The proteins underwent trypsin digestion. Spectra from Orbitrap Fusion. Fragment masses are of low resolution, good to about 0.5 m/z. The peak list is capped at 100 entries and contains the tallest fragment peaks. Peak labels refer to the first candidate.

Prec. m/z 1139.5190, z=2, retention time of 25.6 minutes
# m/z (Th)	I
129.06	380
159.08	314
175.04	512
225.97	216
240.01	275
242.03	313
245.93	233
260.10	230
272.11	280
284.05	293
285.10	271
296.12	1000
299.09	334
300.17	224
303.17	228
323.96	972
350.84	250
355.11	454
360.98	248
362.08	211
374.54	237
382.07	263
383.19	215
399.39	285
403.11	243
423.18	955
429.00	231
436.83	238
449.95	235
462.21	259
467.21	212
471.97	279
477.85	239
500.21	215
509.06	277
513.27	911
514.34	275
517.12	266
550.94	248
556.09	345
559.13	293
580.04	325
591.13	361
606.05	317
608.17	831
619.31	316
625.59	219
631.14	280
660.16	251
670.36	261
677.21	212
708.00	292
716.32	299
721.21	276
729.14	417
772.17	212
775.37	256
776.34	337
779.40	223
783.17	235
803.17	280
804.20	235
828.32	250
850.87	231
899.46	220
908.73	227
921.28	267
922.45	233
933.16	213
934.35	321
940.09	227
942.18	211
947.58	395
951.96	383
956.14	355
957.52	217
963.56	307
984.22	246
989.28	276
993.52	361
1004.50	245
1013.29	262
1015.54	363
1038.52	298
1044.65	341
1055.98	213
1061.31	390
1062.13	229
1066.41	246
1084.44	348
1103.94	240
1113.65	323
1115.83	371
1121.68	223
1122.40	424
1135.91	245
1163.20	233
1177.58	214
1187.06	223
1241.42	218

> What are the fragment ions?
296.12 a2, 323.96 b2, 423.18 b3, 513.27 y4, 608.17 b5, 175.04 y1, 591.13 b5-NH3, 1084.44 y8, 721.21 b6, 514.34 y4 M+1, 921.28 y7 or b8, 660.16 y5, 1066.41 y8-H2O, 303.17 y2, 779.40 y13++

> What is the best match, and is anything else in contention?
1) C[Carbamidomethyl]YVNALVTGTDYC[Carbamidomethyl]TM[Oxidation]PLQR [0.99]

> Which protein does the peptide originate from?
Integrator complex subunit 8 (IntS8, A1ZAK1, Drosophila melanogaster), residues 864 to 882.

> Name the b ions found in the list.
b2, b3, b5 and b6.

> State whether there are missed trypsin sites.
None were missed.

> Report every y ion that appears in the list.
y1, y2, y4, y5, y8 and y13.